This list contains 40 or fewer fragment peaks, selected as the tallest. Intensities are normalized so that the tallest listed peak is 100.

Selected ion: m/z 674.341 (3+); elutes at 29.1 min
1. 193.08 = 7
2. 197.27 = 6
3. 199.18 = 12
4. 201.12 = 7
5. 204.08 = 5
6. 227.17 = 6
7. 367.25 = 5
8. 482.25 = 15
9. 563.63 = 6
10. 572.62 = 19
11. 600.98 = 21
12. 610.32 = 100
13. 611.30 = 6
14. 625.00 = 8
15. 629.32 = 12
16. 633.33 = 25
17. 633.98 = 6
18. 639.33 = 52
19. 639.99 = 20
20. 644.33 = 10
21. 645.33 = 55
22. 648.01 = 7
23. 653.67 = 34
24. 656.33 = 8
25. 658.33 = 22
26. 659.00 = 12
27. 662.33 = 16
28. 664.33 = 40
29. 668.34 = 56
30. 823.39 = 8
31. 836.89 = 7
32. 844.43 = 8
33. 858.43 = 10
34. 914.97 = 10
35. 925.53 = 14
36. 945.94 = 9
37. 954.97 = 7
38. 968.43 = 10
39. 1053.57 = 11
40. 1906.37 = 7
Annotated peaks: 193.08 -> y2 +SS | 968.43 -> y9 | 227.17 -> b2 +IL | 925.53 -> b8 | 1053.57 -> b9 +Q | 858.43 -> b15++ | 914.97 -> b16++ +L | 199.18 -> a2 | 668.34 -> parent-H2O+++
Peptide matches:
1. ILQRSQAQQPQKEAALSS and a calcium ion in place of two protons (+37.947 Da), position not fixed by the fragments	toss-up
Precursor neutral mass: 2020.001 Da

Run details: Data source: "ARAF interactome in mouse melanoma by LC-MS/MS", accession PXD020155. Taxon: Mus musculus. Sample conditions: strain: NRAS-mutated mouse melanoma cells; material: cultured melanoma cells; medium: HAM F-12 with 10% fetal bovine serum; extract: anti-ARAF immunoprecipitation, on-bead tryptic digest. The digestion used trypsin. For these measurements the instrument was Q Exactive HF-X and fragmentation was done by HCD.